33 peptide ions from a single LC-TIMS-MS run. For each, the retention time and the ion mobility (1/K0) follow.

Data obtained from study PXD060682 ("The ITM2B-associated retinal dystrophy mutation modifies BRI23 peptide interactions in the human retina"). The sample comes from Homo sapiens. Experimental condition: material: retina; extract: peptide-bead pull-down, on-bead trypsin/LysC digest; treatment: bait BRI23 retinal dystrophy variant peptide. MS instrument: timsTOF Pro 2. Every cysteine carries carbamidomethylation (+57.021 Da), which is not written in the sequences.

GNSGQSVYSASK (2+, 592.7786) RT 7.0 min; 1/K0 = 0.874
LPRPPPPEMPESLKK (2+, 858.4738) RT 19.4 min; 1/K0 = 1.127
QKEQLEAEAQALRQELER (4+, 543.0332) RT 32.9 min; 1/K0 = 0.865
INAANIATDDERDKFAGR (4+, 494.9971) RT 17.2 min; 1/K0 = 0.807
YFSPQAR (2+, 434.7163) RT 11.0 min; 1/K0 = 0.790
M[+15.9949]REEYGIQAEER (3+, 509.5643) RT 11.2 min; 1/K0 = 0.812
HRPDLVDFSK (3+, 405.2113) RT 15.6 min; 1/K0 = 0.773
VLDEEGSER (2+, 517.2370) RT 7.2 min; 1/K0 = 0.822
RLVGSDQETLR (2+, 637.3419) RT 10.3 min; 1/K0 = 0.952
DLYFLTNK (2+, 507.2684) RT 31.8 min; 1/K0 = 0.836
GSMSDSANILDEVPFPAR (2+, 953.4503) RT 38.6 min; 1/K0 = 1.145
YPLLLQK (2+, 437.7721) RT 25.8 min; 1/K0 = 0.800
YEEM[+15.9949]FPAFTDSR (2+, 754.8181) RT 33.3 min; 1/K0 = 1.007
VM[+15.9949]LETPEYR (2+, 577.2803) RT 20.4 min; 1/K0 = 0.893
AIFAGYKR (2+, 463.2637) RT 13.4 min; 1/K0 = 0.836
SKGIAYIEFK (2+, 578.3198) RT 23.8 min; 1/K0 = 0.933
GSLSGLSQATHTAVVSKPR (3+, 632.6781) RT 17.3 min; 1/K0 = 0.945
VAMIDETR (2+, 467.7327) RT 12.8 min; 1/K0 = 0.831
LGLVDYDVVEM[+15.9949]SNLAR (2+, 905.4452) RT 40.4 min; 1/K0 = 1.131
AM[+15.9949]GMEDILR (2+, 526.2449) RT 29.7 min; 1/K0 = 0.854
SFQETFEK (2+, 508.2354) RT 16.1 min; 1/K0 = 0.838
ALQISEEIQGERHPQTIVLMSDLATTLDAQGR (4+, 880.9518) RT 41.2 min; 1/K0 = 1.086
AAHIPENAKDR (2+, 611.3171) RT 5.9 min; 1/K0 = 0.937
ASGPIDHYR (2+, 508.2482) RT 8.6 min; 1/K0 = 0.851
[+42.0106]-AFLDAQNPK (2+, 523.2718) RT 9.0 min; 1/K0 = 0.868
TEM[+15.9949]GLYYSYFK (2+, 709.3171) RT 35.0 min; 1/K0 = 1.040
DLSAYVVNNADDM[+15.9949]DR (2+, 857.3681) RT 30.3 min; 1/K0 = 1.079
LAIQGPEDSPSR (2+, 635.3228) RT 15.2 min; 1/K0 = 0.935
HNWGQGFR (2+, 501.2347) RT 12.7 min; 1/K0 = 0.830
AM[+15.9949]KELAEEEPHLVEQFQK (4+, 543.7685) RT 27.7 min; 1/K0 = 0.877
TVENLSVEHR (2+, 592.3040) RT 10.4 min; 1/K0 = 0.914
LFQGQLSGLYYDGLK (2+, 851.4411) RT 36.2 min; 1/K0 = 1.112
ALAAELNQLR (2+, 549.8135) RT 26.2 min; 1/K0 = 0.894